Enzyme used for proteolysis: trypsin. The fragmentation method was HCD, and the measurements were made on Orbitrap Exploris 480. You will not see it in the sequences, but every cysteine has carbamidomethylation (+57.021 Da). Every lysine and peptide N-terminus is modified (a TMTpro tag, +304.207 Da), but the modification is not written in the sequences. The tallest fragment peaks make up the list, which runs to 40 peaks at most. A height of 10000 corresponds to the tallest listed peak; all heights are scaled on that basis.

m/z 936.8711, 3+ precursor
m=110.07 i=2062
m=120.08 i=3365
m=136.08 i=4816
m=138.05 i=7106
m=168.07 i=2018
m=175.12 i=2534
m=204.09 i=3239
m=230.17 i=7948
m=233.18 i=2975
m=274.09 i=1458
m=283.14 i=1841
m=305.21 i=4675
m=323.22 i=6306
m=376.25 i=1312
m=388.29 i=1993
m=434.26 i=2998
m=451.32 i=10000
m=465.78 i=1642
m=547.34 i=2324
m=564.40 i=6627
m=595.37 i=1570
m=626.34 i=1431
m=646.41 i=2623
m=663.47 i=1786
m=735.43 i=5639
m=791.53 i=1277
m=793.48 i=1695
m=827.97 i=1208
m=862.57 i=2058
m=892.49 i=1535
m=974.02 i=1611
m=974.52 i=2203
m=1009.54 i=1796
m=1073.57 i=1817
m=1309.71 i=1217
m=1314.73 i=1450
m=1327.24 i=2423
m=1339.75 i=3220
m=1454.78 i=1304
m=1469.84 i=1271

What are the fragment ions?
451.32 y1 | 564.40 y2 | 663.47 y3 | 791.53 y4 | 862.57 y5 | 1339.75 y9 | 1454.78 y10 | 434.26 b1 | 547.34 b2 | 646.41 b3 | 793.48 b4 | 1469.84 b7 | 735.43 b7++ | 827.97 b9++ | 892.49 b10++ | 974.02 b11++ | 1009.54 b12++ | 1073.57 b13++ | 120.08 F immonium | 136.08 Y immonium | 305.21 whole tag | 974.52 b11++ isotope

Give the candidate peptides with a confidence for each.
ELVFKEDGQEYAQVIK
P(correct): 99%